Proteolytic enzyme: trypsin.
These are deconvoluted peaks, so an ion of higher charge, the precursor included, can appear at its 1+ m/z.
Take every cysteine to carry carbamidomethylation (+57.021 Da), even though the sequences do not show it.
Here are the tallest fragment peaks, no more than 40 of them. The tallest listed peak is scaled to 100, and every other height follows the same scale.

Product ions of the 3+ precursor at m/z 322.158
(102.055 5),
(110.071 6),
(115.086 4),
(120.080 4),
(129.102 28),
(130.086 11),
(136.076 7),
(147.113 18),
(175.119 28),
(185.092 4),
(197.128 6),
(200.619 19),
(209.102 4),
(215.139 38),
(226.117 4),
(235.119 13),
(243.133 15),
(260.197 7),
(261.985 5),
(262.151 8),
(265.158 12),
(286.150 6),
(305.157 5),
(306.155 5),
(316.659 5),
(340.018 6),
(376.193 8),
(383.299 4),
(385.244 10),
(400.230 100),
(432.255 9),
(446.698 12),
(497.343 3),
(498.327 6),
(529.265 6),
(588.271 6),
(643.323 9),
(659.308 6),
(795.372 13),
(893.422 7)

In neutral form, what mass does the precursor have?
Computed: 963.452 Da. Method: (m/z − 1.00728) × 3.

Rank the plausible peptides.
APHAPDNSR (almost certain)

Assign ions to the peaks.
110.071: H immonium | 175.119: y1+ | 262.151: y2+ | 306.155: b3+ | 376.193: y3+ | 588.271: y5+ | 659.308: y6+ | 893.422: y8+

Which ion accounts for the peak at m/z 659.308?
The peak at m/z 659.308 comes from y6+, that is, the last 6 residues (APDNSR), charge 1+.

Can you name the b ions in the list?
b3.

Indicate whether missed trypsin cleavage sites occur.
No missed sites.

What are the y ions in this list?
y1, y2, y3, y5, y6 and y8.